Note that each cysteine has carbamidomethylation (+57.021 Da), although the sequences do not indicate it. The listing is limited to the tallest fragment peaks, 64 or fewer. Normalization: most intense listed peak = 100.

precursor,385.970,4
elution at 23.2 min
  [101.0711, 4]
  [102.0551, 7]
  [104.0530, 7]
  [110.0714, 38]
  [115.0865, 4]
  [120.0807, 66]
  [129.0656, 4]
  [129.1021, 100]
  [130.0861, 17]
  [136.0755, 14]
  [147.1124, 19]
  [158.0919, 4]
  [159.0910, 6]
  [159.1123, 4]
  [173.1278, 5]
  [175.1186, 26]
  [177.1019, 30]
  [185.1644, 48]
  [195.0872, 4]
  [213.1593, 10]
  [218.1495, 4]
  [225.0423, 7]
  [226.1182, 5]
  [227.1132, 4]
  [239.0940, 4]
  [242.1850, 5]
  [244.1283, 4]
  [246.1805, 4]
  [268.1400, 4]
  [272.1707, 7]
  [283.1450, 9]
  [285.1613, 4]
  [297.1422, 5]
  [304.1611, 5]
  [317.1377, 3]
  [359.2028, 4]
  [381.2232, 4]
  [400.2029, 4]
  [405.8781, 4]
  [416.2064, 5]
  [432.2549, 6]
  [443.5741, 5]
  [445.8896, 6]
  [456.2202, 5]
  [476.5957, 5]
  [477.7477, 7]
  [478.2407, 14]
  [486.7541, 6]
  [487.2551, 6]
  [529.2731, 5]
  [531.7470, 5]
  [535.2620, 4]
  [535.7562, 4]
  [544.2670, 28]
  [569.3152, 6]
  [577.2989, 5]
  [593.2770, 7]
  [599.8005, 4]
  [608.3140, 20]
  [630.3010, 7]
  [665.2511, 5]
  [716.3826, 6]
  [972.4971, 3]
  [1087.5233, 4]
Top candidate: LVIKN[Deamidated]QQFHKER, very strong
Modified residues: deamidation on N5
Matched intensity: 51%
Protein: Non-POU domain-containing octamer-binding protein (NONO, Q15233)
Location: 240-251
Peaks accounted for:
  [101.0711, 4] <imm. Q>
  [102.0551, 7] <imm. E>
  [104.0530, 7] <n/a>
  [110.0714, 38] <imm. H>
  [115.0865, 4] <n/a>
  [120.0807, 66] <imm. F>
  [129.0656, 4] <n/a>
  [129.1021, 100] <n/a>
  [130.0861, 17] <n/a>
  [136.0755, 14] <n/a>
  [147.1124, 19] <n/a>
  [158.0919, 4] <y1-NH3>
  [159.0910, 6] <n/a>
  [159.1123, 4] <n/a>
  [173.1278, 5] <n/a>
  [175.1186, 26] <y1>
  [177.1019, 30] <n/a>
  [185.1644, 48] <a2>
  [195.0872, 4] <n/a>
  [213.1593, 10] <b2>
  [218.1495, 4] <n/a>
  [225.0423, 7] <n/a>
  [226.1182, 5] <n/a>
  [227.1132, 4] <n/a>
  [239.0940, 4] <n/a>
  [242.1850, 5] <IK internal>
  [244.1283, 4] <KN[Deamidated] internal>
  [246.1805, 4] <n/a>
  [268.1400, 4] <n/a>
  [272.1707, 7] <n/a>
  [283.1450, 9] <n/a>
  [285.1613, 4] <y4²⁺>
  [297.1422, 5] <n/a>
  [304.1611, 5] <y2>
  [317.1377, 3] <n/a>
  [359.2028, 4] <n/a>
  [381.2232, 4] <n/a>
  [400.2029, 4] <n/a>
  [405.8781, 4] <y9³⁺>
  [416.2064, 5] <n/a>
  [432.2549, 6] <y3>
  [443.5741, 5] <y10³⁺>
  [445.8896, 6] <n/a>
  [456.2202, 5] <n/a>
  [476.5957, 5] <y11³⁺>
  [477.7477, 7] <y7-H2O²⁺>
  [478.2407, 14] <y7-NH3²⁺>
  [486.7541, 6] <y7²⁺>
  [487.2551, 6] <y7²⁺+i>
  [529.2731, 5] <n/a>
  [531.7470, 5] <n/a>
  [535.2620, 4] <y8-H2O²⁺>
  [535.7562, 4] <y8-NH3²⁺>
  [544.2670, 28] <y8²⁺>
  [569.3152, 6] <y4>
  [577.2989, 5] <n/a>
  [593.2770, 7] <n/a>
  [599.8005, 4] <y9-NH3²⁺>
  [608.3140, 20] <y9²⁺>
  [630.3010, 7] <n/a>
  [665.2511, 5] <n/a>
  [716.3826, 6] <y5>
  [972.4971, 3] <y7>
  [1087.5233, 4] <y8>

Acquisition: Taxonomy: Homo sapiens. The digesting enzyme was trypsin. The spectra were recorded with HCD fragmentation.